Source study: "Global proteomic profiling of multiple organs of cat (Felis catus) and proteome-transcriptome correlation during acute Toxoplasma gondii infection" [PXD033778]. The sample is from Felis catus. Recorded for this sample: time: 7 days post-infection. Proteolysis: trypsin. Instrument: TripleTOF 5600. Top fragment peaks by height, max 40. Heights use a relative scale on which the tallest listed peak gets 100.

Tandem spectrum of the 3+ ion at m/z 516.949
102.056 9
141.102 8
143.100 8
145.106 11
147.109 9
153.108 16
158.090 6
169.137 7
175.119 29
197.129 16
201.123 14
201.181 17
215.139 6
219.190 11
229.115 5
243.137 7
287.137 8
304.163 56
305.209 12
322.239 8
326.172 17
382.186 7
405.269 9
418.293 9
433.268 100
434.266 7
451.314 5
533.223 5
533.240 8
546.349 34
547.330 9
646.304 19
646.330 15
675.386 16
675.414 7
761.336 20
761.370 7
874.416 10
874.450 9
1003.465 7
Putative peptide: (+304.21)-QLELDLNDER
Confidence: 0.90
Close rivals: none close
Chemical formula: C58[13C]7H109N18[15N]O24 | Theoretical neutral mass: 1547.8098 Da | Share of listed intensity explained: 60% | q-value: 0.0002 | Measured neutral mass: 1547.825 Da | Order not fixed by the main ion series: N7-D8
Ions assigned: y1 at 175.119, y2 at 304.163, y4 at 533.240, y5 at 646.304, y6 at 761.336, y7 at 874.416, y8 at 1003.465, b1 at 433.268, b2 at 546.349, b3 at 675.386, y1-NH3 at 158.090, y2-NH3 at 287.137, a1 at 405.269, int LD-CO at 201.123, int LD at 229.115, cleaved tag at 305.209